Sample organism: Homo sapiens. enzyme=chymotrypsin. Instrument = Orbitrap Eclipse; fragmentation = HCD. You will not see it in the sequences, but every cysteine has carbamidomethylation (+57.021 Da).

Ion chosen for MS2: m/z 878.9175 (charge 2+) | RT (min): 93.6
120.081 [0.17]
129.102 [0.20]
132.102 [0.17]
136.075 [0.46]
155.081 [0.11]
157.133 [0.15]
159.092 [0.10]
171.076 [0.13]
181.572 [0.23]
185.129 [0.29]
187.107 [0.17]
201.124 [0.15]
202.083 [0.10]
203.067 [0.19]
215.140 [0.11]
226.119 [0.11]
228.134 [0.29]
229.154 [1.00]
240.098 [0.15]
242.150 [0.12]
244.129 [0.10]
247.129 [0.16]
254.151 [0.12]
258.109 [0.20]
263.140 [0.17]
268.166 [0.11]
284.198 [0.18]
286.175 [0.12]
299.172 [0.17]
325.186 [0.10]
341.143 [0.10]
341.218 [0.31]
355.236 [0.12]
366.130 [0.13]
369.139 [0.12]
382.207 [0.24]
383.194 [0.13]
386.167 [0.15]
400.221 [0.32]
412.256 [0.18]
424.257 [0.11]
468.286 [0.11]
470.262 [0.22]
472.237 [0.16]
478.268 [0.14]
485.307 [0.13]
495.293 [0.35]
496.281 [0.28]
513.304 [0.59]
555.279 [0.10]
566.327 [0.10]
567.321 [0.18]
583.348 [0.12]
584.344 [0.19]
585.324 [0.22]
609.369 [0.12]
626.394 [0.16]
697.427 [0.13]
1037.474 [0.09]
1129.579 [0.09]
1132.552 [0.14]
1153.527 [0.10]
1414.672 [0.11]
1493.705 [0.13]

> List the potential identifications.
AIVADLYEQEQYSDL, secure

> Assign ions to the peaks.
132.102 y1; 136.075 immonium Y; 157.133 a2; 185.129 b2; 247.129 y2; 284.198 b3; 355.236 b4; 470.262 b5; 583.348 b6; 1132.552 b10; 1493.705 b13-NH3

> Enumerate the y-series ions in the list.
y1 and y2.

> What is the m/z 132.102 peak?
Assignment for m/z 132.102: y1, i.e. the last residue (L), charge 1+.

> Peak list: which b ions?
b2, b3, b4, b5, b6 and b10.

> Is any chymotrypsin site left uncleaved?
Cleavage was missed after L6, Y7 and Y12, for a total of 3.